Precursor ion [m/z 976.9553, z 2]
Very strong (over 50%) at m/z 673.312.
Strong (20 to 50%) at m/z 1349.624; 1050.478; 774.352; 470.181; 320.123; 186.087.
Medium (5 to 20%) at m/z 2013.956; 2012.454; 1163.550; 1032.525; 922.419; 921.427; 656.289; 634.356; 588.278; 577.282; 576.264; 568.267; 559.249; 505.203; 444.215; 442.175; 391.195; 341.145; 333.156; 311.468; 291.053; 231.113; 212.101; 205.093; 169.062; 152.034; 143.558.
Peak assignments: 576.264 [y5] | 673.312 [y6 +P] | 774.352 [y7 +T] | 921.427 [y8 +F] | 1050.478 [y9 +E] | 1163.550 [y10 +I] | 1349.624 [y11 +W] | 186.087 [b2 +GQ] | 333.156 [b3 +F] | 505.203 [b5 +GD] | 444.215 [y4-H2O] | 656.289 [y6-NH3] | 169.062 [b2-NH3] | 212.101 [PN internal] | 320.123 [FGD internal] | 341.145 [PNE internal]
ID: GQFGDVWIEFTPNEEGK [99%]
Modifications: none
Theoretical neutral mass: 1951.8952 Da
Mass error: +0.4 ppm
Bond coverage: 10 of 16
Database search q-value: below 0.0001
Species: Streptococcus pneumoniae
Neutral mass: 1951.896 Da

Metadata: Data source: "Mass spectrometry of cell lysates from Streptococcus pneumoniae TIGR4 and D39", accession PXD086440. The study's record names Streptococcus pneumoniae TIGR4 and Streptococcus pneumoniae D39. Experimental condition: strain: TIGR4; genotype: wild type; material: cell lysate; extract: size-exclusion fractions 4-5, >10 kDa, SDS-PAGE band. The proteins had been digested by trypsin. The instrument in this experiment was Q Exactive HF.